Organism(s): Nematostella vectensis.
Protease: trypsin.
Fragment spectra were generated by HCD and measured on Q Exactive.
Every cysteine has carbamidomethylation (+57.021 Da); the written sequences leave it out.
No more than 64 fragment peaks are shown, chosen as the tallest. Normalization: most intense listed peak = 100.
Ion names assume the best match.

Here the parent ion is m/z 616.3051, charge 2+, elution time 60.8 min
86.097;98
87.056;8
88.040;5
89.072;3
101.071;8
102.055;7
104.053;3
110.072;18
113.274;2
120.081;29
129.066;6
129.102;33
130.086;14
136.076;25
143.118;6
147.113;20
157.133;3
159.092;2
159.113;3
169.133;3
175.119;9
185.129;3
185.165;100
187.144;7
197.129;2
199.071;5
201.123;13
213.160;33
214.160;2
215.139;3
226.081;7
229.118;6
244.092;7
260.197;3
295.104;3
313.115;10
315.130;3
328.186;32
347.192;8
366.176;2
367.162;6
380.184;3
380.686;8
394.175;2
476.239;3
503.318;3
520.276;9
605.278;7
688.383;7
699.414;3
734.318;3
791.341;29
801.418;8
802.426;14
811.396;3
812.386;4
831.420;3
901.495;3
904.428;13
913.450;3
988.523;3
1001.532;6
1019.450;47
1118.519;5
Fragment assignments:
147.113: y1 +K
347.192: y3 +AE
476.239: y4 +E
605.278: y5 +E
734.318: y6 +E
791.341: y7 +G
904.428: y8 +L
1019.450: y9 +D
1118.519: y10 +V
213.160: b2 +LV
328.186: b3 +D
129.102: y1-18
130.086: y1-17
185.165: a2
201.123: int(DL-28)
229.118: int(DL)
86.097: imm. L/I
88.040: imm. D
102.055: imm. E
Best match: LVDLGEEEAEK - 99%
PTMs: none
Formula: C52H86N12O22
Precursor error: -1.9 ppm
Cleavages seen: 9 of 10
Protein: Obg-like ATPase 1 (NEMVEDRAFT_v1g164749, A7S018)
Species: Nematostella vectensis
Residues the ladder does not order: A9-E10